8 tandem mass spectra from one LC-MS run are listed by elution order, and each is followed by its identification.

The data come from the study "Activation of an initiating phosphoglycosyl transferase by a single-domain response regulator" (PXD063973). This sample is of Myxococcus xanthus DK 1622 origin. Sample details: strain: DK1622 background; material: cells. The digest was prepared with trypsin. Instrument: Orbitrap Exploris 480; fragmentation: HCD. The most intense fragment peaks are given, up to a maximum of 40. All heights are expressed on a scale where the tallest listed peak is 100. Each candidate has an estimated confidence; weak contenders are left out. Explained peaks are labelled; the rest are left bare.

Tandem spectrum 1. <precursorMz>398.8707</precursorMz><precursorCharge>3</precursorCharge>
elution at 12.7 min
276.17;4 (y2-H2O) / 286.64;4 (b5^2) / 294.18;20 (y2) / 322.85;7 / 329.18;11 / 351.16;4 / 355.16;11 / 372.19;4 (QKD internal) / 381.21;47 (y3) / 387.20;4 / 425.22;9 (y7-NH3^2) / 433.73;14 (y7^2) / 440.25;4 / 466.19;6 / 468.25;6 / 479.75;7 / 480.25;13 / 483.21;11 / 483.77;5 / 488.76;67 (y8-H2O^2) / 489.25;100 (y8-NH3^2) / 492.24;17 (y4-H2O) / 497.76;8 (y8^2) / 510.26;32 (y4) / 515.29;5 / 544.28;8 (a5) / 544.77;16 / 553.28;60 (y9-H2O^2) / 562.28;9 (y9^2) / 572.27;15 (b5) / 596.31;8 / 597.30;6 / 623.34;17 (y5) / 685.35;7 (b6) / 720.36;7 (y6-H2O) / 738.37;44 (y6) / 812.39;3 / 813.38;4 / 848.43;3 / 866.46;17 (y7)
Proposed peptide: AEQKDLESFK
Posterior probability: 0.99
Theoretical neutral mass: 1193.5928 Da | Precursor mass error: -2.1 ppm | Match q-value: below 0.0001

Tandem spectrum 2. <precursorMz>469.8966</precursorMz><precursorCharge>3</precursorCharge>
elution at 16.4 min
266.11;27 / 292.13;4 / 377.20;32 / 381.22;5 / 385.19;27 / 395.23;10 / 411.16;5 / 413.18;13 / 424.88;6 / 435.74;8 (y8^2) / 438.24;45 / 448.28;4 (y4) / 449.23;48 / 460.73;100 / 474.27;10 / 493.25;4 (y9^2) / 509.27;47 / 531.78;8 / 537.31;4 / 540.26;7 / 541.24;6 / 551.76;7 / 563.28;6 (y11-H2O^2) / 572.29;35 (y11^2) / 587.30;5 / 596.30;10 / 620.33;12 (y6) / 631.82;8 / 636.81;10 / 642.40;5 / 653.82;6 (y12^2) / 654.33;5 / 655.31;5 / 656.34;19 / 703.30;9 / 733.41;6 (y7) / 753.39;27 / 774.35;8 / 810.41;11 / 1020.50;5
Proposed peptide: TYSADHLGDLTSK
Posterior probability: 0.90
Theoretical neutral mass: 1406.6678 Da | Precursor mass error: +0.1 ppm | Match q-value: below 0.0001
Looks chimeric with: QGPFAGYAK, 2+, precursor 469.74. Ions: y3 381.22, y4 438.24, y5 509.27, y6 656.34, y7 753.39, y8 810.41

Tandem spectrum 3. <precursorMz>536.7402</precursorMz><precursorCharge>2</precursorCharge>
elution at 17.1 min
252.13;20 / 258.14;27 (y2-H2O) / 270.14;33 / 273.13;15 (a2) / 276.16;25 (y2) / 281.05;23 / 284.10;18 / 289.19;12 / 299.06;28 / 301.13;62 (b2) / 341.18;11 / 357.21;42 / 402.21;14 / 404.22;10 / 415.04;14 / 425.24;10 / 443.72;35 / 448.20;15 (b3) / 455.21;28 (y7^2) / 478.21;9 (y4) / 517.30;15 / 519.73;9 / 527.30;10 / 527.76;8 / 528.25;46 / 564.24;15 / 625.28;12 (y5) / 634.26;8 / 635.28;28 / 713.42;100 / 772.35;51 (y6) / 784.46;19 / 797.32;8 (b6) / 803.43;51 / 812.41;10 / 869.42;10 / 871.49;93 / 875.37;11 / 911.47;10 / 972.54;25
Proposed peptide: YHFFSDEK
Posterior probability: 0.99
Theoretical neutral mass: 1071.4662 Da | Precursor mass error: -0.3 ppm | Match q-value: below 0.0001
Looks chimeric with: VTSAPVLDAAK, 2+, precursor 536.31. Ions: y3 289.19, y4 404.22, y5 517.30, y7 713.42, y8 784.46, y9 871.49, y10 972.54

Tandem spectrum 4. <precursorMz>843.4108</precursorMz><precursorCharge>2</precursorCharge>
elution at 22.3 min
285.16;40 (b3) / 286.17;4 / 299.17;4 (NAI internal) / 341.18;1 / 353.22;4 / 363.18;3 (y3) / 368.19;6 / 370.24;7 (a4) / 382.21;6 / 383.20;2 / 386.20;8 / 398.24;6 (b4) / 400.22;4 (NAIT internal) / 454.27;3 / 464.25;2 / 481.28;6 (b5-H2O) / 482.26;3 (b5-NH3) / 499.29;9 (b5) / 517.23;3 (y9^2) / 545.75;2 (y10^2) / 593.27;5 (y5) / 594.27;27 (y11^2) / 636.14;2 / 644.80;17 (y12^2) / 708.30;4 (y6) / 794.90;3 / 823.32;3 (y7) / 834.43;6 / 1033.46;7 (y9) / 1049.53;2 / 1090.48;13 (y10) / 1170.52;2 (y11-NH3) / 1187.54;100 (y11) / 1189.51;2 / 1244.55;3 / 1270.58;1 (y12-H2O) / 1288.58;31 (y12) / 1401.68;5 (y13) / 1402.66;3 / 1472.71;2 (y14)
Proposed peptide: VNAITPGPIDDTEGMR
Posterior probability: 0.99
Theoretical neutral mass: 1684.8090 Da | Precursor mass error: -1.2 ppm | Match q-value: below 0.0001

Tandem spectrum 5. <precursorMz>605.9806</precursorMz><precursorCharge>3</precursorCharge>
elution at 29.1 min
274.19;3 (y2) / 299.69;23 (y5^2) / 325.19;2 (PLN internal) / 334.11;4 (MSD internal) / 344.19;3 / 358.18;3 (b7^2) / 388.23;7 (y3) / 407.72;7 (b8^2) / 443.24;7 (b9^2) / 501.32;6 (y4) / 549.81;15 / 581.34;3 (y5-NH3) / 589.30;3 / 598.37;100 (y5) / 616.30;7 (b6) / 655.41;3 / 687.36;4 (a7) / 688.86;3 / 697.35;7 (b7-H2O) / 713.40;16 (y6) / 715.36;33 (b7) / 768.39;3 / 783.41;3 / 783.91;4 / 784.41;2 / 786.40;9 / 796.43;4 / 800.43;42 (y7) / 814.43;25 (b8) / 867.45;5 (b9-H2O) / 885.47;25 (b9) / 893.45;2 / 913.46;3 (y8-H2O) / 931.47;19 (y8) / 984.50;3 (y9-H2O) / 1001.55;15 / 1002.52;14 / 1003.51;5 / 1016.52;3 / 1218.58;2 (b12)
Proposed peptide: DDGKSLVVAMSDPLNVR
Posterior probability: 0.99
Theoretical neutral mass: 1814.9196 Da | Precursor mass error: +0.2 ppm | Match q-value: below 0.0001

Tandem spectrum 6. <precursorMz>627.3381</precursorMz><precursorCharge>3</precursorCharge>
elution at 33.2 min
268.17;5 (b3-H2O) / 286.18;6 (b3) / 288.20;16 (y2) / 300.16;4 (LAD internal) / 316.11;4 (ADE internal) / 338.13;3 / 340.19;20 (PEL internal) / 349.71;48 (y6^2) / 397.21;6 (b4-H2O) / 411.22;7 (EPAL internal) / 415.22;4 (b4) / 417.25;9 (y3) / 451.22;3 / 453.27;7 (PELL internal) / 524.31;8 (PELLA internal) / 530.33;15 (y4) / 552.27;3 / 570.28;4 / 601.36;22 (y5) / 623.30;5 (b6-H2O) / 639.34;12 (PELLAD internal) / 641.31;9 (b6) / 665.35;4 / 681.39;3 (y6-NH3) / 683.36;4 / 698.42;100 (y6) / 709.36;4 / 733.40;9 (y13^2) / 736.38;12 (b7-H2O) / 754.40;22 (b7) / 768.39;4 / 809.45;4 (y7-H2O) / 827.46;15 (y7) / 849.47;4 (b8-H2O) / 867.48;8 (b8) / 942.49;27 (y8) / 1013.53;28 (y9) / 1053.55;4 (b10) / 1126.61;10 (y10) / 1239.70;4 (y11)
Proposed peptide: AITEPELLADEPALELR
Posterior probability: 0.99
Theoretical neutral mass: 1878.9939 Da | Precursor mass error: -0.7 ppm | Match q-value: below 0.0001

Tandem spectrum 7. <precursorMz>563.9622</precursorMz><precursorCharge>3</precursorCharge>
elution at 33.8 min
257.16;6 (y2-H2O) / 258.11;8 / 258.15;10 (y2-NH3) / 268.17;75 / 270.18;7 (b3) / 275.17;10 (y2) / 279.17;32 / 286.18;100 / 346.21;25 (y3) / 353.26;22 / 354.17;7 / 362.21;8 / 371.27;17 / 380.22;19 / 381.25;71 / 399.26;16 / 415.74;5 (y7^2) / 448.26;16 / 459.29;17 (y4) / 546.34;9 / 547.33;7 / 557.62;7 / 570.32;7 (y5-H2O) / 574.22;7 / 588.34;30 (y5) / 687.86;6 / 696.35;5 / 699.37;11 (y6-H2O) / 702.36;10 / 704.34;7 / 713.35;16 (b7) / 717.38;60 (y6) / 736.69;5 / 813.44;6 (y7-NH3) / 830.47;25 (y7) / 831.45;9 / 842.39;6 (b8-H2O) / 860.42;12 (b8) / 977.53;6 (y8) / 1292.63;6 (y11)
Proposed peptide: GVIQEGEFLEELAQK
Posterior probability: 0.99
Theoretical neutral mass: 1688.8621 Da | Precursor mass error: +1.6 ppm | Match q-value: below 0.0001

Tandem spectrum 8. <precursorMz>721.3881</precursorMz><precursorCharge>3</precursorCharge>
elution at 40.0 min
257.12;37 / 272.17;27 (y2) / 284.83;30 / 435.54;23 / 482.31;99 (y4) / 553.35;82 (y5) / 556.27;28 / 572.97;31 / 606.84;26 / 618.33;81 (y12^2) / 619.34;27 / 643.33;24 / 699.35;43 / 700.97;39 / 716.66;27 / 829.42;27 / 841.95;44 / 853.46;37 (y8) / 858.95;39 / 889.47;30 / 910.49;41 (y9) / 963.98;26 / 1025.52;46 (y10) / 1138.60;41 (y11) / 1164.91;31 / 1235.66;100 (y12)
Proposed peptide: AWTEGLGLVPLDGGGWAPLPR
Posterior probability: 0.90
Theoretical neutral mass: 2161.1320 Da | Precursor mass error: +4.8 ppm | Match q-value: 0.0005